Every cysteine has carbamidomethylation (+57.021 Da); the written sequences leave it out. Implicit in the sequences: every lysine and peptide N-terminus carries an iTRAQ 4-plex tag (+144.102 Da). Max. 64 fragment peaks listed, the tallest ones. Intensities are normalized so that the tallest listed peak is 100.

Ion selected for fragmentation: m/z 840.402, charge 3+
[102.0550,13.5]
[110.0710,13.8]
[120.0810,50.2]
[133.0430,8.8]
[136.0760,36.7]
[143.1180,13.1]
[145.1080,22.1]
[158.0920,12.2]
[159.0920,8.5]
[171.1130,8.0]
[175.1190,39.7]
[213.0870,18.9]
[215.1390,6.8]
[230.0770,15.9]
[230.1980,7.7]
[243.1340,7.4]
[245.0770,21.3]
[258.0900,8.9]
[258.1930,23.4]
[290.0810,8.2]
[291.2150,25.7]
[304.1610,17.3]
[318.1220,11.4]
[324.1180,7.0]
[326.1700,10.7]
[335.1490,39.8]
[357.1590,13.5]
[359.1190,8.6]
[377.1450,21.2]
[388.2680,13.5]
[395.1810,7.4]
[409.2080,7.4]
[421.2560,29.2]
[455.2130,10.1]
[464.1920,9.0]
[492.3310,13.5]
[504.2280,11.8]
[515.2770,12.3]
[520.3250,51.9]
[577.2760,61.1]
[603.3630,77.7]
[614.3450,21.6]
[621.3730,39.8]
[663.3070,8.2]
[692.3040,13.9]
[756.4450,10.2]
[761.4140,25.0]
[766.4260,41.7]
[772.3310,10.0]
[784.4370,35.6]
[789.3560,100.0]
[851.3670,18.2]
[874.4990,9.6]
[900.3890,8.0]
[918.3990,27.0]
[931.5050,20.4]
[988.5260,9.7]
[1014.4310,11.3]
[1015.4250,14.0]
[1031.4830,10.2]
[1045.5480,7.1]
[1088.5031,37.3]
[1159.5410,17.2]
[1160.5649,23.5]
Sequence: LYVTYFGGDEAAGLEPDLECR (99%)
Calculated mass: 2518.1808 Da
Share of listed intensity explained: 81%
Backbone bonds with an ion: 19 of 20
Observed mass: 2518.184 Da
Order taken from the database: E10-A11
Peaks accounted for:
mz,ion
102.0550,imm E
120.0810,imm F
133.0430,imm C(cam)
136.0760,imm Y
143.1180,internal GL-CO
145.1080,cleaved tag
158.0920,y1-NH3+
171.1130,internal GL
175.1190,y1+
213.0870,internal PD
215.1390,internal LE-CO
230.0770,internal GGD
230.1980,a1+
243.1340,internal LE
245.0770,internal DE
258.1930,b1+
290.0810,internal EC
318.1220,y2-NH3+
326.1700,internal PDL
335.1490,y2+
359.1190,internal GGDE
377.1450,internal FGGD
395.1810,y6++
421.2560,b2+
455.2130,internal LEPD
464.1920,y3+
492.3310,a3+
520.3250,b3+
577.2760,y4+
603.3630,b4-H2O+
621.3730,b4+
692.3040,y5+
756.4450,a5+
766.4260,b5-H2O+
772.3310,y6-NH3+
784.4370,b5+
789.3560,y6+
900.3890,y7-H2O+
918.3990,y7+
931.5050,b6+
988.5260,b7+
1031.4830,y8+
1045.5480,b8+
1088.5031,y9+
1159.5410,y10+
1160.5649,b9+

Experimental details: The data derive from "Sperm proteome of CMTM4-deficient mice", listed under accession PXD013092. The sample analysed here came from Mus musculus. Sample conditions: material: sperm; itraq mix: Cmtm4 knockout and wild type. The protease here was trypsin. Spectra were acquired on Q Exactive.